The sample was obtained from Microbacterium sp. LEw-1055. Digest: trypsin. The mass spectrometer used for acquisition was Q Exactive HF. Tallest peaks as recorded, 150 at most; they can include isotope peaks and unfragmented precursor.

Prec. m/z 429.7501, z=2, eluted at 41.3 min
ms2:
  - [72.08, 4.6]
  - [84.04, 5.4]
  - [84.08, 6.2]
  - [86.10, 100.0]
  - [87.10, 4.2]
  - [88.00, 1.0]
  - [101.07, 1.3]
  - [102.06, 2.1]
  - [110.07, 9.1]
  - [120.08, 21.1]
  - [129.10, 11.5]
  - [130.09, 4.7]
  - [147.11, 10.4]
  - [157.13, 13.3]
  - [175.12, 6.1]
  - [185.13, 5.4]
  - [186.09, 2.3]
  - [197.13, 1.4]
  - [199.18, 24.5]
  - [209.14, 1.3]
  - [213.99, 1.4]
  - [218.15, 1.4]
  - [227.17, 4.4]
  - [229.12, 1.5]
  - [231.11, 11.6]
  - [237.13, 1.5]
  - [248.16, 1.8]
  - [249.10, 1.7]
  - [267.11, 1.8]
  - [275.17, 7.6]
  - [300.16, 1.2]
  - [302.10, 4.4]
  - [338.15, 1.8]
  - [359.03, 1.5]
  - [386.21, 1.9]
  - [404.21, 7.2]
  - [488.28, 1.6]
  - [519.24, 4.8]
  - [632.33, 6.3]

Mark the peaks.
147.11 y1 +K, 218.15 y2 +A, 275.17 y3 +G, 404.21 y4 +E, 519.24 y5 +D, 632.33 y6 +I, 227.17 b2 +LL, 129.10 y1-18, 130.09 y1-17, 386.21 y4-18, 199.18 a2, 229.12 internal ID, 302.10 internal DEG, 84.04 imm. E-18, 84.08 imm. K-17, 86.10 imm. L/I, 102.06 imm. E, 87.10 imm. L/I isotope

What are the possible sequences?
1. LLIDEGAK (confidence 0.99)

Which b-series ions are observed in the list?
b2.

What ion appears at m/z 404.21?
That's y4 at m/z 404.21, in other words the last 4 residues (EGAK), charge 1+.